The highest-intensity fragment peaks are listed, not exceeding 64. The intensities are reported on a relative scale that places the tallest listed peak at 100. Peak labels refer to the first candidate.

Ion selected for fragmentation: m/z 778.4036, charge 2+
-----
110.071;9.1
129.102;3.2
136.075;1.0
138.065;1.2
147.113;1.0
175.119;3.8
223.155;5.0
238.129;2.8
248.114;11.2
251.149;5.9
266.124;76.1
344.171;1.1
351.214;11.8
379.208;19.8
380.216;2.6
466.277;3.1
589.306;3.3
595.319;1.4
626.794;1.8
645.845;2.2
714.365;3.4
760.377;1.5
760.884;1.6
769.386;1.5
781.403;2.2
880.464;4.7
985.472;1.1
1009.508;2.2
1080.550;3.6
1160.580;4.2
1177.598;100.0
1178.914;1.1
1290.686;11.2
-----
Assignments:
mz,ion
175.119,y1
466.277,y3
595.319,y4
781.403,y5
880.464,y6
1009.508,y7
1080.550,y8
1177.598,y9
589.306,y9^2
1290.686,y10
645.845,y10^2
266.124,b3
379.208,b4
1160.580,y9-17
248.114,b3-18
238.129,a3
351.214,a4
223.155,int. HL-28
251.149,int. HL
110.071,imm H
136.075,imm Y
Suggested sequence: GAHLPAEVWEKYR
Match confidence: 99%
Could also be: nothing close
Modified residues: none; Theoretical neutral mass: 1554.7943 Da; Error: -1.1 ppm; Explained intensity: 93%; Cleavages seen: 9 of 12; Measured neutral mass: 1554.793 Da

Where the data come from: The sample: run type: standard. MS2 fragmentation method: HCD. Origin: chemical peptide synthesis.